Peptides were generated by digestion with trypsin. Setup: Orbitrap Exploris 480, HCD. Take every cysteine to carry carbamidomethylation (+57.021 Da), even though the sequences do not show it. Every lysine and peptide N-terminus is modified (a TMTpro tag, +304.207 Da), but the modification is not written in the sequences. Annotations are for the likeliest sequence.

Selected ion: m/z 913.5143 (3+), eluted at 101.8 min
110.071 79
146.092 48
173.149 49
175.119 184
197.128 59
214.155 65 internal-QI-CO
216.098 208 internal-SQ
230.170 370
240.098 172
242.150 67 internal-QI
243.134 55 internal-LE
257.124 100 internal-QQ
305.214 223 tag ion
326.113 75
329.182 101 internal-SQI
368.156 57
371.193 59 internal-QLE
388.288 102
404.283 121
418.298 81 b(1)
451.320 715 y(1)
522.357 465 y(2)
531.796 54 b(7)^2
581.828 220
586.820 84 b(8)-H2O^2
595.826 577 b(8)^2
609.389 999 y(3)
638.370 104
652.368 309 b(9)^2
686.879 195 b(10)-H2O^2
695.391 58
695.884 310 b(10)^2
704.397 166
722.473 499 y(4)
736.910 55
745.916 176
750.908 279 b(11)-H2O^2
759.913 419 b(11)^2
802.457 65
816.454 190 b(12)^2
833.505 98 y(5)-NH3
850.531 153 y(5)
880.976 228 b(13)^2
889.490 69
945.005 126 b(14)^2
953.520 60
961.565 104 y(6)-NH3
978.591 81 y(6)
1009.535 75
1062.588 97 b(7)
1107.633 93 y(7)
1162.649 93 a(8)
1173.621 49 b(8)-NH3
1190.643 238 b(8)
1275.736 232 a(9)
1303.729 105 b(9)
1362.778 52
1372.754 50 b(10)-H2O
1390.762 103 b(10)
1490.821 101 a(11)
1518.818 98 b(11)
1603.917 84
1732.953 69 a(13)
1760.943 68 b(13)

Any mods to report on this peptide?
Negative.

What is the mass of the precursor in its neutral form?
The value is 2737.521 Da, the product of (m/z − 1.00728) and 3.

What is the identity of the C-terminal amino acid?
Lysine, i.e. K.

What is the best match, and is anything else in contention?
LRENSASQISQLEQQLSAK 0.99